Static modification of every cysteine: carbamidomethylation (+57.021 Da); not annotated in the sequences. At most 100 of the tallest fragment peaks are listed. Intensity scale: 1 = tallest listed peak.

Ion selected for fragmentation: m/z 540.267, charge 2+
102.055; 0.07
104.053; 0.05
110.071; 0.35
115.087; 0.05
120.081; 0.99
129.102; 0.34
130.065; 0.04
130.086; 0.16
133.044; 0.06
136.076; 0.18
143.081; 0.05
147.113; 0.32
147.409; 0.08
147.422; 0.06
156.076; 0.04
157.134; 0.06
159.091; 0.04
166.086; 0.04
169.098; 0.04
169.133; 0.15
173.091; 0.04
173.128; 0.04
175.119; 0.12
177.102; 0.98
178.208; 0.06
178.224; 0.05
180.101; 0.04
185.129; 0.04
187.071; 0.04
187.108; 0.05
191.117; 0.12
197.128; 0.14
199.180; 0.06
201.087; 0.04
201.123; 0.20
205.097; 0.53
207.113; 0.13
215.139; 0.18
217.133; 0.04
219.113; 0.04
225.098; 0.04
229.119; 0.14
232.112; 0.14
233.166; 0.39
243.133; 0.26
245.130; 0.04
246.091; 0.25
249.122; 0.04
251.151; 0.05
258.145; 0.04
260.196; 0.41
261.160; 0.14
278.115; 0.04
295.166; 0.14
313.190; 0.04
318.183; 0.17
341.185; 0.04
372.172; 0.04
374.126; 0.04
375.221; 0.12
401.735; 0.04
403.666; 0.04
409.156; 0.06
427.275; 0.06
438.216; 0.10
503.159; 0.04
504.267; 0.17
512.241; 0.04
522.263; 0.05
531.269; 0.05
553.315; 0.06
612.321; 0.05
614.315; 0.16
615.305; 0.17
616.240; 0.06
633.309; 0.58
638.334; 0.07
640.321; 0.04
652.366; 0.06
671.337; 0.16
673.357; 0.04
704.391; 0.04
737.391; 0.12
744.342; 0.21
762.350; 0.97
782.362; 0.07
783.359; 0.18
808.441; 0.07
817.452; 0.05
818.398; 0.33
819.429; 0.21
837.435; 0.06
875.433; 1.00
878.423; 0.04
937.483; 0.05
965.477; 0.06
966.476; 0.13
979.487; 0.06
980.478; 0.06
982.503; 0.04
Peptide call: GFLEEEDLK (prob. 99%)
PTMs: none | Cleavages seen: 7 of 8 | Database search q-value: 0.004 | Observed mass: 1078.519 Da | Cleavage: one end was not made by the enzyme
Annotated peaks: y7 at 875.433, imm(F) at 120.081, a2 at 177.102, y6 at 762.350, y5 at 633.309, b2 at 205.097, y2 at 260.196, internal FL-CO at 233.166, y1-H2O at 129.102, y1 at 147.113, internal LE at 243.133, y6-H2O at 744.342, internal DL-CO at 201.123, internal LE-CO at 215.139, y4 at 504.267, b3 at 318.183, y1-NH3 at 130.086, internal FL at 261.160, internal DL at 229.119, y3 at 375.221, y7++ at 438.216, imm(E) at 102.055, internal EEED at 503.159, internal LEE at 372.172

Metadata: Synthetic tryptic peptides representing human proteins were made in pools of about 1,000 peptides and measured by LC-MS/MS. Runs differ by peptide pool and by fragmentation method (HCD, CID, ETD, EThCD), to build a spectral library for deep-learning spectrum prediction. Conditions of this sample: run type: standard; material: synthetic tryptic peptide pool. Instrument and fragmentation method: Orbitrap Fusion ETD, HCD. Sample: chemically synthesised peptides.